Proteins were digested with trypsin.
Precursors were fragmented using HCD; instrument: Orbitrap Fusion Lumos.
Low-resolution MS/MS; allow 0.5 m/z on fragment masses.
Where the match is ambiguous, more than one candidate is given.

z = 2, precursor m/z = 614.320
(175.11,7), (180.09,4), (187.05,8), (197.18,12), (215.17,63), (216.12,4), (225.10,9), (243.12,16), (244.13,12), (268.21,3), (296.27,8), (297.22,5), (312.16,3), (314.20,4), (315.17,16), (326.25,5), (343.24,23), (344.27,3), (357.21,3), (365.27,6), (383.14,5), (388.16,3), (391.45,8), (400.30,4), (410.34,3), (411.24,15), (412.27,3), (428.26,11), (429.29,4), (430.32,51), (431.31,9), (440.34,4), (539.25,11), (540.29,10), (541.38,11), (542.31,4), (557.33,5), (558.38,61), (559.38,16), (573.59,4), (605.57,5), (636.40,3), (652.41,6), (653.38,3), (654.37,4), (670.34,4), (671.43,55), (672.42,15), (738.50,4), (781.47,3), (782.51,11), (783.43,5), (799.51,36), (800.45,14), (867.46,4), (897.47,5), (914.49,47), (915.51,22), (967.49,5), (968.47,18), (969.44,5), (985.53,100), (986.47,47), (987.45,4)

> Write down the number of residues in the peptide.
Residue count: 11.

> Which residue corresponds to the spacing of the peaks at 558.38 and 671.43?
Observed 113.05, residue mass 113.08, matched to leucine or isoleucine (L/I).

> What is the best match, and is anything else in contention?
{"EIADQLQSPAR": "99%"}

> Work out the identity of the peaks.
y1 175.11, y3 343.24, y4 430.32, y5 558.38, y6 671.43, y7 799.51, y7++ 400.30, y8 914.49, y9 985.53, b2 243.12, b3 314.20, b5 557.33, b6 670.34, y3-NH3 326.25, y6-NH3 654.37, y7-NH3 782.51, y8-NH3 897.47, y9-H2O 967.49, y9-NH3 968.47, b2-H2O 225.10, b3-H2O 296.27, b4-H2O 411.24, b5-H2O 539.25, b6-H2O 652.41, b8-H2O 867.46, a2 215.17, y4 isotope 431.31, y5 isotope 559.38, y6 isotope 672.42, y7-NH3 isotope 783.43, y7 isotope 800.45, y8 isotope 915.51, y9-NH3 isotope 969.44, y9 isotope 986.47

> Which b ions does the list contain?
b2, b3, b5 and b6.

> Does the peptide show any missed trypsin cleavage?
No.